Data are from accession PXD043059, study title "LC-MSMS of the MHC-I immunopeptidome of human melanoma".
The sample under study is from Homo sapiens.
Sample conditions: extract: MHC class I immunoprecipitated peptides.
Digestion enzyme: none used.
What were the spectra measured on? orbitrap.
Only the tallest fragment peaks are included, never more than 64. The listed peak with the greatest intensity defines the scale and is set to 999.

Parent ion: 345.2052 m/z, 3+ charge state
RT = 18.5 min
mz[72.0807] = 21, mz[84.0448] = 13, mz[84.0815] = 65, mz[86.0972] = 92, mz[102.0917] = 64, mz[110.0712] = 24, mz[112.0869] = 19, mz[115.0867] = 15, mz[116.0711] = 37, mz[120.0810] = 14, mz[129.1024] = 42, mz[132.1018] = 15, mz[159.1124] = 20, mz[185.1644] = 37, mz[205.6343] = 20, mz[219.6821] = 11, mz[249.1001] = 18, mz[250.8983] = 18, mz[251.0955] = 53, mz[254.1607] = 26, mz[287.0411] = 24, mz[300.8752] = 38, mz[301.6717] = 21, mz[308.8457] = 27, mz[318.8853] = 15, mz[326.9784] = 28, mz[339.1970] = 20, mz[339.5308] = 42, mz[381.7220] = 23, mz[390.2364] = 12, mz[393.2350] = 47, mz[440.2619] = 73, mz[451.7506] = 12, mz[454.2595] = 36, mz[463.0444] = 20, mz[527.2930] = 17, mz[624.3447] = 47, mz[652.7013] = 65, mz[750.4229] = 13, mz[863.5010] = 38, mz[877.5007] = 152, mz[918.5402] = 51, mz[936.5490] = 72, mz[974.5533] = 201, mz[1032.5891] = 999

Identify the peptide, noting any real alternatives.
RPRPSPARP
Confidence in the match: 99%

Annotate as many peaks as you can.
877.5007: y8; 440.2619: y4; 918.5402: b8; 624.3447: y6; 393.2350: b3-NH3; 339.5308: p-NH3+++; 116.0711: y1; 254.1607: b2; 381.7220: b7++; 205.6343: b3++; 339.1970: p-H2O+++; 112.0869: R-NH3 immonium; 527.2930: y5

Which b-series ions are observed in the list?
b2, b3, b7 and b8.

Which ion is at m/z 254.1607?
m/z 254.1607: b2, the first 2 residues (RP), charge 1+.